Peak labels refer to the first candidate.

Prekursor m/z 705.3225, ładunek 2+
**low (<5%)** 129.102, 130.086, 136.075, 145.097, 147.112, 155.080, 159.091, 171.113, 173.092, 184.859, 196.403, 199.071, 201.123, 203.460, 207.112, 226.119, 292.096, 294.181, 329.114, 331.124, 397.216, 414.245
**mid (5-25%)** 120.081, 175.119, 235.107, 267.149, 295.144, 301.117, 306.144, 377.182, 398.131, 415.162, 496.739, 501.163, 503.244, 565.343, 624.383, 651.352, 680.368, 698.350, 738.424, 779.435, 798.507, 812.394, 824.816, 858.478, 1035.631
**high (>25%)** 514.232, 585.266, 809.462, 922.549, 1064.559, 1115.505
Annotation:
- 120.08: immonium F
- 129.10: y1-H2O
- 130.09: y1-NH3
- 147.11: y1
- 207.11: FS-CO internal
- 235.11: FS internal
- 267.15: a2
- 292.10: AGM(diox) internal
- 294.18: y2
- 295.14: b2
- 331.12: SEN internal
- 514.23: y4
- 585.27: y5
- 698.35: y6
- 812.39: y7
- 1115.51: y10
Candidates: {"FFSSENLAGM(diox)FK": 0.90}
Modified residues: dioxidation on M10; Chemical formula: C64H92N14O20S; Precursor error: -2.0 ppm; Cleavages seen: 7 of 11; From protein: Uncharacterized protein (CHLRE_03g146167v5, A8J2X8); Location: 209-220; Neutral mass: 1408.630 Da; Residues the ladder does not order: S3-E5, G9-M10

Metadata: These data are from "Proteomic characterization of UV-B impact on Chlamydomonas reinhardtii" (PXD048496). Species of origin: Chlamydomonas reinhardtii. Digestion: trypsin. The measurements were made on Q Exactive HF.